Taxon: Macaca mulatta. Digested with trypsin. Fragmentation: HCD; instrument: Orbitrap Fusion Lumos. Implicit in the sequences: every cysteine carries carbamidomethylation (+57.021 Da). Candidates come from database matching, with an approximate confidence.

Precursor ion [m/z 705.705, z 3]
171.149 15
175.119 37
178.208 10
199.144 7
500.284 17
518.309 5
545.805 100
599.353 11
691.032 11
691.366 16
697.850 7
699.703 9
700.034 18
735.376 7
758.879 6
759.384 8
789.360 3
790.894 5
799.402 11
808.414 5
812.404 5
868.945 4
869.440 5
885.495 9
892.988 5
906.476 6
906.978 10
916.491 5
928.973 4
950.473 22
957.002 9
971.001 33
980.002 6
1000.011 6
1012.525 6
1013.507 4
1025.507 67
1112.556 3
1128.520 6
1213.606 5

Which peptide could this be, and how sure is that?
#1 VVYRQYTDSTFRVPVER (99%)

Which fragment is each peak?
171.149: a2 | 175.119: y1 | 199.144: b2 | 500.284: y4 | 518.309: b4 | 545.805: y9++ | 599.353: y5 | 699.703: precursor-H2O+++ | 700.034: precursor-NH3+++ | 735.376: y12++ | 758.879: b12++ | 759.384: b12++ M+1 | 790.894: y13-NH3++ | 799.402: y13++ | 808.414: b13++ | 868.945: y14-NH3++ | 869.440: y14-NH3++ M+1 | 885.495: y7-NH3 | 906.476: b15++ | 906.978: b15++ M+1 | 950.473: y15-NH3++ | 971.001: b16++ | 1000.011: y16-NH3++ | 1025.507: b8

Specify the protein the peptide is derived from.
Ceruloplasmin (CP, F7GFB4), residues 782 to 798; it is shared, with other genes numbering 1.

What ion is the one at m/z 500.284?
Identity of m/z 500.284: y4 - the last 4 residues (PVER), charge 1+.

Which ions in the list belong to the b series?
b2, b4, b8, b12, b13, b15 and b16.

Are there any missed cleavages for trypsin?
2: after R4 and R12.